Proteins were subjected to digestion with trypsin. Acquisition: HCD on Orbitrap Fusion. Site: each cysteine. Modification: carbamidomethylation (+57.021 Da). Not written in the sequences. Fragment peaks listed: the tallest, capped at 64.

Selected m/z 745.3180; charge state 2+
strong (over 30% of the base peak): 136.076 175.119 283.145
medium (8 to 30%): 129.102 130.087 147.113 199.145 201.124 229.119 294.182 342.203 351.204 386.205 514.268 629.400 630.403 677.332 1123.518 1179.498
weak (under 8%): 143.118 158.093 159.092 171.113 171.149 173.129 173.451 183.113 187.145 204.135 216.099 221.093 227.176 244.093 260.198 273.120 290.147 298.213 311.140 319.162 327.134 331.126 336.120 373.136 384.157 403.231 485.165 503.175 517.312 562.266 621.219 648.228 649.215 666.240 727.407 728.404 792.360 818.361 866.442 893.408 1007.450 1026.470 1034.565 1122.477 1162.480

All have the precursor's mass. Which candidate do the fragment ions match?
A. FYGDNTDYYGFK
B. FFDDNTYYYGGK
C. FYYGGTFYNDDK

Answer A: FYGDNTDYYGFK. In terms of matched b and y ions, the counts are 11 for A, 2 for B and 3 for C.

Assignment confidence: 0.99
Peaks accounted for: Y immonium (136.076), a2 (283.145), y4 (514.268), y3 (351.204), y5 (677.332), y10 (1179.498), y1 (147.113), y1-H2O (129.102), y2 (294.182), y1-NH3 (130.087), y6 (792.360), int. NT (216.099), b2 (311.140), y7 (893.408), y8 (1007.450), int. YG (221.093), int. DNT (331.126), int. YGD (336.120), y10-NH3 (1162.480), int. YY (327.134), y9 (1122.477), int. YYG (384.157)